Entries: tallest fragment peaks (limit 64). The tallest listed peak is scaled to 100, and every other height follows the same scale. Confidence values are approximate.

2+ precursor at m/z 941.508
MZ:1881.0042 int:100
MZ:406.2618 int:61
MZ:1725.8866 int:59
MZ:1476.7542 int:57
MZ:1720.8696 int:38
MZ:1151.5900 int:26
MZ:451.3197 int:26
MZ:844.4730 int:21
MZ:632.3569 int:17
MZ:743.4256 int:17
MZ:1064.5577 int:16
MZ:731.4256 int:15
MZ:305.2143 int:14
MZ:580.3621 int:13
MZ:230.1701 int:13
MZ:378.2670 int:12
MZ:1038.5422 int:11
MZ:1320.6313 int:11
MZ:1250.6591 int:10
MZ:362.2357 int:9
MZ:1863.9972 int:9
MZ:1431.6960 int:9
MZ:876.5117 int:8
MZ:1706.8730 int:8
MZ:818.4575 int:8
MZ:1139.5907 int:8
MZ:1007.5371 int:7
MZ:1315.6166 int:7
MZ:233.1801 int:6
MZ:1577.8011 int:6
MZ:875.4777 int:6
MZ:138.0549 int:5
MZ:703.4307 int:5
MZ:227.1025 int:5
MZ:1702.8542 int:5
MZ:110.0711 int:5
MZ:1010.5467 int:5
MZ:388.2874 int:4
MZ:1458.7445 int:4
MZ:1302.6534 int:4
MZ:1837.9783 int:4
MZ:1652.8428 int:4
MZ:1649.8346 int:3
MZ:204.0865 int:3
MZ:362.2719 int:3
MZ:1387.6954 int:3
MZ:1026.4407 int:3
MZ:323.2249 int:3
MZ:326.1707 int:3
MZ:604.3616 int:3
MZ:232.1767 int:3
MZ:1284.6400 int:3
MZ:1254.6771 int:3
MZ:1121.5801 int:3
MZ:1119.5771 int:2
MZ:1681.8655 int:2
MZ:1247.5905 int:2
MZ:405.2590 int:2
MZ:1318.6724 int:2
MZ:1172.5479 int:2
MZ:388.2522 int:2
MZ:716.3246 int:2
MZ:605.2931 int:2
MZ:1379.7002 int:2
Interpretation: [TMTpro]-TPEVSGYTYEK[TMTpro]
Reliability: 99%
Modifications: a TMTpro tag on the N-terminus and a TMTpro tag on K11 | Share of listed intensity explained: 53% | From protein: Microtubule-associated protein 1B (Map1b, P15205) | Species: Rattus norvegicus | Residues whose order the peaks leave open: none
Ion assignments: 406.2618 b1+, 1476.7542 y10+, 1151.5900 y7+, 451.3197 y1+, 844.4730 y4+, 632.3569 b3+, 743.4256 y3+, 1064.5577 y6+, 731.4256 b4+, 305.2143 tag ion, 580.3621 y2+, 378.2670 a1+, 1038.5422 b7+, 1250.6591 y8+, 1431.6960 b10+, 818.4575 b5+, 1139.5907 b8+, 1007.5371 y5+, 875.4777 b6+, 703.4307 a4+, 227.1025 int. PE, 1010.5467 a7+, 1458.7445 y10-H2O+, 1302.6534 b9+, 326.1707 int. PEV, 604.3616 a3+, 1284.6400 b9-H2O+, 1121.5801 b8-H2O+, 1379.7002 y9+

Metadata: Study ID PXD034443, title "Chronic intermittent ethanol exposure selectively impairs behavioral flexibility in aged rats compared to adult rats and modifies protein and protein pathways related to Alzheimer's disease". Taxonomy: Rattus norvegicus. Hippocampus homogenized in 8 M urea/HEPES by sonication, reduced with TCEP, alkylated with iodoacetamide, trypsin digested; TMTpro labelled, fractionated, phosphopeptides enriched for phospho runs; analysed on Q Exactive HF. Sample conditions: material: hippocampus; time: young adult (8 weeks old at start); tmt mix: ethanol gavage and water gavage rats; fraction: 23. The peptides result from digestion with trypsin. Spectra from Q Exactive HF.